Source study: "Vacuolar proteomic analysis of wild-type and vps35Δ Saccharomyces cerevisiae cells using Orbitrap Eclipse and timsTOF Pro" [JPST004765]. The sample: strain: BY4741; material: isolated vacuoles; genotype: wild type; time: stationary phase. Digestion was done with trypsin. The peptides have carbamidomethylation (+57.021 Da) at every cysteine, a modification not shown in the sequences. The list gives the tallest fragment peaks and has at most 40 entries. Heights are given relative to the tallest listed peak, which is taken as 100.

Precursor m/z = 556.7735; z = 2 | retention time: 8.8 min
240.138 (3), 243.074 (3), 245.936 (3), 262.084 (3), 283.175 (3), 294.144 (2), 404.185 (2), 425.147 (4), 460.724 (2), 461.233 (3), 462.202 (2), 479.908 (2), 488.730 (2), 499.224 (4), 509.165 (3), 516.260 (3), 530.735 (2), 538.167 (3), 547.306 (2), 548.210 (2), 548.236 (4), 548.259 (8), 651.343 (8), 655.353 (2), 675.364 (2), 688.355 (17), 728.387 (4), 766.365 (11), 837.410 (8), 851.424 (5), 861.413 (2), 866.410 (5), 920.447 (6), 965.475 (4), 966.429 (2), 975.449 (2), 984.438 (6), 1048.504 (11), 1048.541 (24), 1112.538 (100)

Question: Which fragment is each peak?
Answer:
283.18 b3-CH4SO+
462.20 b4+
548.26 p-NH3++
651.34 y5+
766.37 y6+
837.41 y7+
920.45 y8-CH4SO+
966.43 y8-H2O+
984.44 y8+
1112.54 p+

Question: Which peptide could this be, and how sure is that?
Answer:
* KM(ox)ADVTFER (confidence 99%)

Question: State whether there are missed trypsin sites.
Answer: The chain stayed uncut after K1, which makes 1.

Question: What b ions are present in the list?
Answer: b4.

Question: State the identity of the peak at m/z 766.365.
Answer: At m/z 766.365 the ion is y6+, which denotes the last 6 residues (DVTFER), charge 1+.